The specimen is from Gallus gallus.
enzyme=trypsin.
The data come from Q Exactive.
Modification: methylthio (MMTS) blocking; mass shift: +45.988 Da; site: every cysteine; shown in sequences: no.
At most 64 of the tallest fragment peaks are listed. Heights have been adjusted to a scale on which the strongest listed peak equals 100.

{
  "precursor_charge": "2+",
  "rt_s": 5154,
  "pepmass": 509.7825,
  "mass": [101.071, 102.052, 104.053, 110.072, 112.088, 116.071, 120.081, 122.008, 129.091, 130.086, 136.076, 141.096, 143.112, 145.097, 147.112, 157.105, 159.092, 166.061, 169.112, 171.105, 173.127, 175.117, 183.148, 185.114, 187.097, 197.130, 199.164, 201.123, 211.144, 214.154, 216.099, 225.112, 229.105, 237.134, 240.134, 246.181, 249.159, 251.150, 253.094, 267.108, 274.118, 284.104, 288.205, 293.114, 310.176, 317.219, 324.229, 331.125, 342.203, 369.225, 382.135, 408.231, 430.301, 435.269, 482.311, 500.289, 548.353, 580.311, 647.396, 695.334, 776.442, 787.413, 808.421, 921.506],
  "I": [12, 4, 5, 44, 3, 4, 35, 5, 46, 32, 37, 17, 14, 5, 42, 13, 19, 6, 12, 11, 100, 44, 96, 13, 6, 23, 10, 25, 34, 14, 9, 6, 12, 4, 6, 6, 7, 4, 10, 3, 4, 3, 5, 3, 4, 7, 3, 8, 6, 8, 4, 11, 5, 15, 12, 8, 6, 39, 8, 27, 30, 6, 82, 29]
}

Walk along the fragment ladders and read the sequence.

The neutral mass calculated from the precursor m/z 509.7825 and charge 2+ is 1017.550 Da.

From the C-terminus, the y series, with water plus one proton (19.018) as its origin:
y1 175.117: +156.099 = R
y? 580.311: +405.194 = an unassigned stretch
y? 695.334: +115.023 = D
y? 808.421: +113.087 = L/I
y? 921.506: +113.085 = L/I
Subtract the last y ion from the whole peptide (MH+): 97.05 = P

For the b series, read from the N-terminus and start from a proton (1.007):
b2 211.144: +210.137 = a gap (could be L/I + P, in either order)
b3 324.229: +113.085 = L/I

These singly charged ions give only part of the sequence: PLLD<gap 405.194>R. Mass does not tell L from I, so L stands for either.

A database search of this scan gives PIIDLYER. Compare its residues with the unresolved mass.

LYE weighs 405.190, for the gap of 405.194.
The whole peptide comes to 1017.549 Da, against 1017.550 measured.

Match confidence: 0.98
Peak identities: imm. R-NH3 112.088, imm. Y 136.076, y1 175.117, a2 183.148, b2 211.144, b3 324.229, int. IID 342.203, y4 580.311, y5 695.334, y6 808.421, y7 921.506